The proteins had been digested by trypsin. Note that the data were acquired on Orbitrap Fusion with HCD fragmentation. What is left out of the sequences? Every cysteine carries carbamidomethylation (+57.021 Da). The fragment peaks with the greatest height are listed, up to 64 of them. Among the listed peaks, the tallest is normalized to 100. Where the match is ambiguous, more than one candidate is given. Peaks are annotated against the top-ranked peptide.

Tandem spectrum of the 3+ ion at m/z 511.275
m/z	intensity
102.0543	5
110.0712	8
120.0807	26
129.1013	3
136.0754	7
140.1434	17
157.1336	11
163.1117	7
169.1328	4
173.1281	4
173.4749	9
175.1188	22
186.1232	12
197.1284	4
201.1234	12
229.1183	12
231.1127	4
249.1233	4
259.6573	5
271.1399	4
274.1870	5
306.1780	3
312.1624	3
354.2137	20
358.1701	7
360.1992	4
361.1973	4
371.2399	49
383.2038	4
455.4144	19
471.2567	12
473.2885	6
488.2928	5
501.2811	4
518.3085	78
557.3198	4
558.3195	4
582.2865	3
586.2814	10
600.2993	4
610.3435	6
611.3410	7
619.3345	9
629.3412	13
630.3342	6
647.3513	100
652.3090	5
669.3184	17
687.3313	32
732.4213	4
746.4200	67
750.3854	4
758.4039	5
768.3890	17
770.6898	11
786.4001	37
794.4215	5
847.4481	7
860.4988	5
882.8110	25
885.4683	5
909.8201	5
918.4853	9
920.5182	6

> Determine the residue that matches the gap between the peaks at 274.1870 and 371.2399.
The peaks are 97.0529 apart, matching proline (P) with residue mass 97.0528.

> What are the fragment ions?
647.3513: y5
518.3085: y4
746.4200: y6
371.2399: y3
786.4001: b6
687.3313: b5
120.0807: imm F
175.1188: y1
354.2137: y3-17
768.3890: b6-18
669.3184: b5-18
629.3412: y5-18
201.1234: internal TV
229.1183: internal LD
186.1232: y3(2+)
471.2567: b3
586.2814: b4
358.1701: b2
102.0543: imm E
758.4039: a6
259.6573: y4(2+)
885.4683: b7
274.1870: y2
197.1284: internal PV
501.2811: y4-17
169.1328: internal PV-28
173.1281: internal TV-28

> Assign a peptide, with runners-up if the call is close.
DK(gg)LDTVVEFPVR (0.99)

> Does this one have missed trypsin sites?
Zero.